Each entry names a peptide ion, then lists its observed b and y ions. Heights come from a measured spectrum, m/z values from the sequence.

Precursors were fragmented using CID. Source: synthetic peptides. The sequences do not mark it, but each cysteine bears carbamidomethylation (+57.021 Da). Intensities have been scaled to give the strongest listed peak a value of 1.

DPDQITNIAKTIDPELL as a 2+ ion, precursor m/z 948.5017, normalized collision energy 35
882.954(1.00) = b16²⁺
1425.722(0.79) = b13
1310.695(0.45) = b12
471.281(0.37) = y4
826.412(0.30) = b15²⁺
897.431(0.23) = b8
999.572(0.22) = y9
586.308(0.17) = y5
928.535(0.15) = y8
968.468(0.14) = b9
1327.747(0.10) = y12
800.440(0.09) = y7
1096.563(0.09) = b10
1197.611(0.07) = b11
569.257(0.07) = b5
1226.699(0.05) = y11
670.304(0.05) = b6
1112.656(0.05) = y10
713.365(0.04) = b13²⁺
456.173(0.04) = b4
890.988(0.04) = y16²⁺
784.347(0.04) = b7
699.392(0.02) = y6
1440.831(0.02) = y13
1651.817(0.02) = b15
761.891(0.01) = b14²⁺
842.462(0.01) = y15²⁺
655.851(0.01) = b12²⁺
1522.775(0.01) = b14
328.114(0.01) = b3
599.309(0.01) = b11²⁺
374.229(0.01) = y3
1568.889(0.01) = y14
664.377(0.01) = y12²⁺
500.290(0.01) = y9²⁺
548.785(0.01) = b10²⁺
1683.916(0.01) = y15
1764.901(0.01) = b16
1780.969(0.01) = y16

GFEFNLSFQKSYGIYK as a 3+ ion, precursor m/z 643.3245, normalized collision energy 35
862.438(1.00) = y14²⁺
797.917(0.59) = y13²⁺
610.819(0.19) = y10²⁺
724.383(0.17) = y12²⁺
724.846(0.17) = b12²⁺
567.303(0.09) = y9²⁺
205.097(0.06) = b2
667.361(0.04) = y11²⁺
334.140(0.04) = b3
708.335(0.04) = b6
730.377(0.02) = y6
429.740(0.02) = y7²⁺
481.208(0.02) = b4
795.367(0.02) = b7
480.282(0.02) = y4
493.769(0.01) = y8²⁺
595.251(0.01) = b5
310.176(0.01) = y2
1070.494(0.01) = b9
753.357(0.01) = b13²⁺
942.436(0.01) = b8
423.260(0.01) = y3
858.472(0.01) = y7
322.176(0.01) = y5²⁺
240.644(0.01) = y4²⁺

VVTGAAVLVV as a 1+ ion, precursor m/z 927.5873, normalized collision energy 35
810.508(1.00) = b9
711.440(0.66) = b8
598.356(0.21) = b7
828.519(0.09) = y9
499.287(0.07) = b6
729.451(0.02) = y8
628.403(0.01) = y7
428.250(0.01) = b5
571.381(0.01) = y6
500.344(0.01) = y5
429.307(0.01) = y4
357.213(0.01) = b4

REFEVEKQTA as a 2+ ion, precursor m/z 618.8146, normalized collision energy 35
918.468(1.00) = b7
523.767(0.74) = b8²⁺
790.373(0.59) = b6
574.291(0.51) = b9²⁺
661.330(0.35) = b5
562.262(0.24) = b4
447.256(0.12) = y4
576.299(0.08) = y5
675.367(0.06) = y6
319.161(0.06) = y3
1046.526(0.06) = b8
286.151(0.04) = b2
433.219(0.04) = b3
951.478(0.02) = y8
459.738(0.02) = b7²⁺
191.103(0.02) = y2
1080.521(0.01) = y9
804.410(0.01) = y7
395.690(0.01) = b6²⁺

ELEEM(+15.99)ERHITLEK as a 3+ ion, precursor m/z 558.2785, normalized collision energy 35
715.851(1.00) = y11²⁺
763.861(0.52) = b12²⁺
651.330(0.49) = y10²⁺
586.808(0.27) = y9²⁺
448.769(0.27) = y7²⁺
490.287(0.22) = y4
513.291(0.15) = y8²⁺
603.371(0.14) = y5
740.430(0.13) = y6
642.798(0.09) = b10²⁺
535.732(0.06) = b8²⁺
370.719(0.06) = y6²⁺
243.134(0.06) = b2
467.203(0.04) = b7²⁺
592.274(0.04) = b9²⁺
699.340(0.04) = b11²⁺
389.239(0.03) = y3
372.177(0.02) = b3
501.219(0.02) = b4
276.155(0.02) = y2
777.297(0.01) = b6
933.398(0.01) = b7
302.189(0.01) = y5²⁺
648.255(0.01) = b5
1070.457(0.01) = b8
896.531(0.01) = y7
245.647(0.01) = y4²⁺
195.123(0.01) = y3²⁺
1183.541(0.01) = b9
1025.574(0.01) = y8